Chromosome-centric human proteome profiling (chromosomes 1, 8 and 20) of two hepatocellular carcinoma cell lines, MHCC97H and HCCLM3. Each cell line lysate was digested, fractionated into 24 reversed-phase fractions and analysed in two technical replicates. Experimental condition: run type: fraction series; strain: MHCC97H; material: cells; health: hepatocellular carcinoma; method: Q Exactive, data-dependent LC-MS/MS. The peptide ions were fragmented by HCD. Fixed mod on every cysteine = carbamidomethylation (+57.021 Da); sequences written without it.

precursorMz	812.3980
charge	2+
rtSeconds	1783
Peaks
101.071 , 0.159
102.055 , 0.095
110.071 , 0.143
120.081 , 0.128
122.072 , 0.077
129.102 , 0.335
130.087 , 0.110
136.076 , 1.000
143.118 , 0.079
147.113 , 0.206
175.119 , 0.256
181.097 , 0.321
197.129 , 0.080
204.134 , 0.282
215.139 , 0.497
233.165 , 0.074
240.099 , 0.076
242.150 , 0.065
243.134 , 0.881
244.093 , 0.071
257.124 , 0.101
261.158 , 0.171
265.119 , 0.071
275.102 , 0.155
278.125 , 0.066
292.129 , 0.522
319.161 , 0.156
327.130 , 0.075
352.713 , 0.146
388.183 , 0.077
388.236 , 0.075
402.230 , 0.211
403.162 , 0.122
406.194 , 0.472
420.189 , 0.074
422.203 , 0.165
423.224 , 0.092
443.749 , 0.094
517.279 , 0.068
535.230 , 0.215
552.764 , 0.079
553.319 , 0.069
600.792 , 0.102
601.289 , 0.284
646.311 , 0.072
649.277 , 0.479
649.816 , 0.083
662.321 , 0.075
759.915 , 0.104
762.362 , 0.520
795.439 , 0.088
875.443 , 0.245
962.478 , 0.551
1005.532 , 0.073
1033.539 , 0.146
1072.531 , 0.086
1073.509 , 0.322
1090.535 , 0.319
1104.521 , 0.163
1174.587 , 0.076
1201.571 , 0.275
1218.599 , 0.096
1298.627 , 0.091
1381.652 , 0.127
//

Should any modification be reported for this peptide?
No modifications to list.

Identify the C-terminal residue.
Lysine, symbol K.

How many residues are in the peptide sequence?
It contains 14 residues.

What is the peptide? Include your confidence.
LEYQQSLLNESDGK
Posterior probability: 0.99

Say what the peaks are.
101.071 [Q immonium], 102.055 [E immonium], 129.102 [y(1)-H2O+], 130.087 [y(1)-NH3+], 136.076 [Y immonium], 147.113 [y(1)+], 204.134 [y(2)+], 215.139 [a(2)+], 243.134 [b(2)+], 244.093 [int. NE], 257.124 [int. QQ], 292.129 [int. YQ], 319.161 [y(3)+], 388.183 [b(3)-H2O+], 406.194 [b(3)+], 420.189 [int. YQQ], 535.230 [y(5)+], 600.792 [y(11)-H2O++], 601.289 [y(11)-NH3++], 649.277 [y(6)+], 762.362 [y(7)+], 875.443 [y(8)+], 962.478 [y(9)+], 1072.531 [b(9)-NH3+], 1073.509 [y(10)-NH3+], 1090.535 [y(10)+], 1201.571 [b(10)-NH3+], 1218.599 [b(10)+], 1381.652 [y(12)+]

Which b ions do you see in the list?
b2, b3 and b10.

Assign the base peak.
m/z 136.076 is identified as Y immonium, representing the immonium ion of tyrosine.